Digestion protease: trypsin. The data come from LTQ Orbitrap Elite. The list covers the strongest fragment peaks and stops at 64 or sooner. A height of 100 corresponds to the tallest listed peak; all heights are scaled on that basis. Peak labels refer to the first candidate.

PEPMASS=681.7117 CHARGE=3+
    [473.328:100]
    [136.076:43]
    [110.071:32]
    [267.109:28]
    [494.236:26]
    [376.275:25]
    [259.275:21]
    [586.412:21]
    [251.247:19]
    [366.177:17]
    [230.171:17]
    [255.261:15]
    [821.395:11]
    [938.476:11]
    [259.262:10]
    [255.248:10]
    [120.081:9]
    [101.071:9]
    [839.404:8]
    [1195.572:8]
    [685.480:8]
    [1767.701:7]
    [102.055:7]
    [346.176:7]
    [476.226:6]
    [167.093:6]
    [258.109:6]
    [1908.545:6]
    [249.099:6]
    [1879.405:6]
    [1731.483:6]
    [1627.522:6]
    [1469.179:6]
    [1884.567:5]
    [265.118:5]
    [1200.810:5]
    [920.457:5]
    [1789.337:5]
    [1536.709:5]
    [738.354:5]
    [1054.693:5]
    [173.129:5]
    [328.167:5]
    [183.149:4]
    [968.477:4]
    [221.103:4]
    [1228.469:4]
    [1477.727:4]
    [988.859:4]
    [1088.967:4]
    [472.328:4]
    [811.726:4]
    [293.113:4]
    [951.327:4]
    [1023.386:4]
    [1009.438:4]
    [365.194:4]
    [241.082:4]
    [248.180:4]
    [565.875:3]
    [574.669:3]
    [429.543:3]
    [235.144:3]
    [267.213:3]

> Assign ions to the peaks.
376.275	y1 +K[TMT6plex]
473.328	y2 +P
586.412	y3 +L
685.480	y4 +V
267.109	b2 +EH
366.177	b3 +V
494.236	b4 +Q
738.354	b6 +PF
839.404	b7 +T
938.476	b8 +V
1195.572	b10 +QE
249.099	b2-H2O
476.226	b4-H2O
821.395	b7-H2O
920.457	b8-H2O
102.055	a1
258.109	int QE
265.118	int EY-CO
293.113	int EY
328.167	int PFT-H2O
346.176	int PFT
365.194	int HVQ
101.071	imm Q
110.071	imm H
120.081	imm F
136.076	imm Y
230.171	whole tag

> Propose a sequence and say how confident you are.
EHVQPFTVQEYVLPK[TMT6plex]
Confidence: firm, 99%

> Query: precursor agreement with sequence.
Using the theoretical m/z of 681.7086, one obtains an error of +4.5 ppm.

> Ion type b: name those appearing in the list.
b2, b3, b4, b6, b7, b8 and b10.